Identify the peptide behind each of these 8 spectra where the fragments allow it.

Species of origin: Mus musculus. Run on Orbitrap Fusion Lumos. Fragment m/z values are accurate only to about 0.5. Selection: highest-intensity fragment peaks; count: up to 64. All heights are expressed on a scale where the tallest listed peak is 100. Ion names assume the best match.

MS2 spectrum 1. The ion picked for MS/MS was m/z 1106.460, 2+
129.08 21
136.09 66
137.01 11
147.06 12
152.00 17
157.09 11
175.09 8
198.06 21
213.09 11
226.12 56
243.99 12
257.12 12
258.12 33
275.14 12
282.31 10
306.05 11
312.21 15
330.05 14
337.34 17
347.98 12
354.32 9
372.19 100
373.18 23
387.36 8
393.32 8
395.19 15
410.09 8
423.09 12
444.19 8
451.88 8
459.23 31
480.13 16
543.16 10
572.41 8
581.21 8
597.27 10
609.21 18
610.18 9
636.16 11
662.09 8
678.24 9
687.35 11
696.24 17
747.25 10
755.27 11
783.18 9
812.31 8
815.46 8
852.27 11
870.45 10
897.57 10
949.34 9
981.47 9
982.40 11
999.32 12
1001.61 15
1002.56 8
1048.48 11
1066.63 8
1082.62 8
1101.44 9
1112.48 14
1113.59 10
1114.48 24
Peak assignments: none
Match: no reliable match

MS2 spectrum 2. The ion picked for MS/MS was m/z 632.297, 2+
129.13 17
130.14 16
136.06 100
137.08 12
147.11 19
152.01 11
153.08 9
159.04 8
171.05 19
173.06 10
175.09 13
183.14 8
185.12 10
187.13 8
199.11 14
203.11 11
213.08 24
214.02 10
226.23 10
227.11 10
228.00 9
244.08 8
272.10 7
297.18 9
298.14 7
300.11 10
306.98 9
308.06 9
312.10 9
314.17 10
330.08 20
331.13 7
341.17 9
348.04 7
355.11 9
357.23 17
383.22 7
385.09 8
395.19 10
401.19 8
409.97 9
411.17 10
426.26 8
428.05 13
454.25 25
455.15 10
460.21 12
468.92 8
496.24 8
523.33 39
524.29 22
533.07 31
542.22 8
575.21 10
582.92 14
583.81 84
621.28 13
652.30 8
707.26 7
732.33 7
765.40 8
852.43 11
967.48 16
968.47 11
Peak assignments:
* 147.11 = y1
* 357.23 = y3
* 524.29 = y4
* 621.28 = y5
* 199.11 = b2
* 314.17 = b3
* 401.19 = b4
* 129.13 = y1-18
* 426.26 = y4-98
* 523.33 = y5-98
* 652.30 = y6-98
* 732.33 = y6-18
* 765.40 = y7-98
* 852.43 = y8-98
* 967.48 = y9-98
* 496.24 = b5-18
* 171.05 = a2
* 533.07 = y10-98^2+ or y9^2+
* 968.47 = y9-98 iso1
Match: TPDSLEPS[Phospho]PLK
ID confidence: 0.95
Competing matches: none
Calculated monoisotopic mass: 1262.5795 Da
Residues whose order the peaks leave open: T1-P2, L5-E6, P9-L10

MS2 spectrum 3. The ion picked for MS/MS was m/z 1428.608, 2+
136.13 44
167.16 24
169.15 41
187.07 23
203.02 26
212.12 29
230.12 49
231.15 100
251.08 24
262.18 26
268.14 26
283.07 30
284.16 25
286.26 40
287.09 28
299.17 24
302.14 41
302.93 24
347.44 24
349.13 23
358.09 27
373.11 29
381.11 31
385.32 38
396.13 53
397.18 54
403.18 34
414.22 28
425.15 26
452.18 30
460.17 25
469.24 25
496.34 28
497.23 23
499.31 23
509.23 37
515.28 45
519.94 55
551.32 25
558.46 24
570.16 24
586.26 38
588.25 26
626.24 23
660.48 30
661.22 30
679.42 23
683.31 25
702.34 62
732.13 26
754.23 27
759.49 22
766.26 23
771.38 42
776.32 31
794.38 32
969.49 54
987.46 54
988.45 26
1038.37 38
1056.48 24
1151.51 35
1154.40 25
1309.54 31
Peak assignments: none
Match: not identified

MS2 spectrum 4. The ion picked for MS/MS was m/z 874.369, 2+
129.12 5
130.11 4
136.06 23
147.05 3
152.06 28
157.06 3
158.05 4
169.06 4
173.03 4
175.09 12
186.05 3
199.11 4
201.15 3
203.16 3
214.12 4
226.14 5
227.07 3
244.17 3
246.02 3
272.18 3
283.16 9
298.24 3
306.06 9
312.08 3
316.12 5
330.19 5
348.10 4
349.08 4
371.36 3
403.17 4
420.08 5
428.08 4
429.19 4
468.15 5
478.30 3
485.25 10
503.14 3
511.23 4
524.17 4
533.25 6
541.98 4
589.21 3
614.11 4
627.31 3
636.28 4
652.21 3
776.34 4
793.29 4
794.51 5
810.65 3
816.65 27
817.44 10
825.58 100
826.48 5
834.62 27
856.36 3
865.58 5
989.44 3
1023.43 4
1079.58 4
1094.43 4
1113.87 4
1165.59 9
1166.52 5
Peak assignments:
* 175.09 = y1
* 246.02 = y2
* 533.25 = y5
* 793.29 = y7
* 1023.43 = y9
* 1094.43 = y10
* 1165.59 = y11
* 214.12 = b2
* 468.15 = b4
* 157.06 = y1-18
* 158.05 = y1-17
* 316.12 = y3-17
* 776.34 = y7-17
* 283.16 = b3-98
* 485.25 = b5-98
* 636.28 = b6-18
* 627.31 = b7-98
* 129.12 = a1
* 186.05 = a2
* 825.58 = p-98^2+
* 1166.52 = y11 iso1
Match: RGS[Phospho]SDAATEMESLSAR
ID confidence: 0.70
Competing matches: RGSS[Phospho]DAATEMESLSAR, probability 0.30
Too few site-determining ions to place the modification firmly.

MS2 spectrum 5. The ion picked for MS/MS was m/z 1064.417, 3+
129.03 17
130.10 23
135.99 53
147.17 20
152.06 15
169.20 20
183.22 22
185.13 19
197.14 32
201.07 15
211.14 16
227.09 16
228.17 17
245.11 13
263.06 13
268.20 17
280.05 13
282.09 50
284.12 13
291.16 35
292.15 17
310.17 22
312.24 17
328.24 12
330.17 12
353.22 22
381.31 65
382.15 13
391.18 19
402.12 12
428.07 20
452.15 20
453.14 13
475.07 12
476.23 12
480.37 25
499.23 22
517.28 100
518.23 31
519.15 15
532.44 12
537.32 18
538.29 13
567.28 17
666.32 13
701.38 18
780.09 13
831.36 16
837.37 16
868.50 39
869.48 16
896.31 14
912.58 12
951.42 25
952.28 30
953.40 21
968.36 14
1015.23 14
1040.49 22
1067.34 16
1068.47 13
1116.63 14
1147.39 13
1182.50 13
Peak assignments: none
Match: unidentified

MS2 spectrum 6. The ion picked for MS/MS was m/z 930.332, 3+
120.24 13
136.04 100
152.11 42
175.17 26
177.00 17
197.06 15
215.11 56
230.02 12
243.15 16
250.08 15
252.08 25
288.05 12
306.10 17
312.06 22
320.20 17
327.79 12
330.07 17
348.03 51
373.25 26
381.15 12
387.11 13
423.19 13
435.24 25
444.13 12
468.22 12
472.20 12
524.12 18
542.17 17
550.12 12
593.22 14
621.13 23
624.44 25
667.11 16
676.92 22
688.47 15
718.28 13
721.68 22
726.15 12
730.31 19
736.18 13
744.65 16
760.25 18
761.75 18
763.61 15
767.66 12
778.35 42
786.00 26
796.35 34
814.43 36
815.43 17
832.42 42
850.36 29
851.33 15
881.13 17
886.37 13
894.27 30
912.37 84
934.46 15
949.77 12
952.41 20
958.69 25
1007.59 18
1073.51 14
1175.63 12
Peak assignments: none
Match: unassigned

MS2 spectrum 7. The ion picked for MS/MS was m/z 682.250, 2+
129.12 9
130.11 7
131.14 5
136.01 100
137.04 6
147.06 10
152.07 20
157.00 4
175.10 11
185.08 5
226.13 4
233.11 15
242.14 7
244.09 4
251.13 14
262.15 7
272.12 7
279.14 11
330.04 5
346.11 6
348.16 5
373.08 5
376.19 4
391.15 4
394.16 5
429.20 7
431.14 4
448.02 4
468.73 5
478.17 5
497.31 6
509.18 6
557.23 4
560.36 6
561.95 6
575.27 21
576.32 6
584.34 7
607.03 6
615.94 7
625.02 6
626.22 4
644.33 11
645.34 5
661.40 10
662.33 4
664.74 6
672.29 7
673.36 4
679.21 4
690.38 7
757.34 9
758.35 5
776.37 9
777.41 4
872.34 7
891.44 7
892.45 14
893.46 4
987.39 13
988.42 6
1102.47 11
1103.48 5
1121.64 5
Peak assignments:
* 147.06 = y1
* 262.15 = y2
* 391.15 = y3
* 478.17 = y4
* 575.27 = y5
* 279.14 = b2
* 394.16 = b3
* 509.18 = b4
* 129.12 = y1-18
* 244.09 = y2-18
* 557.23 = y5-18
* 644.33 = y6-98
* 757.34 = y7-98
* 872.34 = y8-98
* 987.39 = y9-98
* 376.19 = b3-18
* 251.13 = a2
* 1102.47 = y10-98 or b9
* 576.32 = y5 iso1
* 645.34 = y6-98 iso1
* 758.35 = y7-98 iso1
* 988.42 = y9-98 iso1
Match: YDDDIS[Phospho]PSEDK
ID confidence: 0.99
Competing matches: none
Calculated monoisotopic mass: 1362.4864 Da
Residues whose order the peaks leave open: Y1-D2, I5-S6

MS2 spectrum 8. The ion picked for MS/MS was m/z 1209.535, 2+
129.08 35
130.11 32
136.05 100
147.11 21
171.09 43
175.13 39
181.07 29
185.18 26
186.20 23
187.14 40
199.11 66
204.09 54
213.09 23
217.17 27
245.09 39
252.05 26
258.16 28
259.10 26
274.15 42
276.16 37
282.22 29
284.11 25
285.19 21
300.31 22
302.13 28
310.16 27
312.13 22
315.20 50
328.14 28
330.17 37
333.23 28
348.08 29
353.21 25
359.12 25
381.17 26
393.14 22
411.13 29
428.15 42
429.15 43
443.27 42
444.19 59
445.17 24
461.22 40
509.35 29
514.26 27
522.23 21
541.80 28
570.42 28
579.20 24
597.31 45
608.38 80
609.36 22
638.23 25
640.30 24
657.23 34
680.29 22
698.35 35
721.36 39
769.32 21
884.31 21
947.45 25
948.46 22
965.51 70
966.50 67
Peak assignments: none
Match: unidentified